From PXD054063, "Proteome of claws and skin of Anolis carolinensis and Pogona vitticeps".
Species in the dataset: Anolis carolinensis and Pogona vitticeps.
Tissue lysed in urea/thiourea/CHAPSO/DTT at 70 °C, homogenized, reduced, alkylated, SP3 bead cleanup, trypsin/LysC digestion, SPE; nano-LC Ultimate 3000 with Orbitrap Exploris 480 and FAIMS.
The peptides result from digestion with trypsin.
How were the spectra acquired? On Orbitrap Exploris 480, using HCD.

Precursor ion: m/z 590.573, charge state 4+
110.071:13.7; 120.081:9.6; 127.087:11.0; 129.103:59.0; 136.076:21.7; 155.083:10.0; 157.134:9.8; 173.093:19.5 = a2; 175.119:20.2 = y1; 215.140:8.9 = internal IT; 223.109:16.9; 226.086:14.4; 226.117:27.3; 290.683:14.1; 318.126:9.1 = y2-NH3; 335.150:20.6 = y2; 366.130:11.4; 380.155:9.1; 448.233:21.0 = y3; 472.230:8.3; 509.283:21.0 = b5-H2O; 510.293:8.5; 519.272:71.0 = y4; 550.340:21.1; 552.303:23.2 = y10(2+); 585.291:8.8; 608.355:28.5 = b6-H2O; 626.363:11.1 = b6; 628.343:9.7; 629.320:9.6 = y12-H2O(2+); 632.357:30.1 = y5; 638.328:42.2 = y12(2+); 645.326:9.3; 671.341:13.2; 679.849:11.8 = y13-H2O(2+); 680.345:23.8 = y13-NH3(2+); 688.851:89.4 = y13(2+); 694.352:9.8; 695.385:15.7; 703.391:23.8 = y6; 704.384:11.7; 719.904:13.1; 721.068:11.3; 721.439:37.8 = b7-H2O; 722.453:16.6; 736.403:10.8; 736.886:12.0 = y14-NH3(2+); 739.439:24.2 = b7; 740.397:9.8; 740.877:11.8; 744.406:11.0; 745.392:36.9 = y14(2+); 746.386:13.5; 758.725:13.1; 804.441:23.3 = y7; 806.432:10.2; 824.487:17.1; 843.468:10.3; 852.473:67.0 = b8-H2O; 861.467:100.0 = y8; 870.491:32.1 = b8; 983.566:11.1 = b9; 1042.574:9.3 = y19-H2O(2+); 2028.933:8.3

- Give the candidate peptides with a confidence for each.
  EAGIRVIMITGDNKGTAIAIC[Carbamidomethyl]R
How sure: confident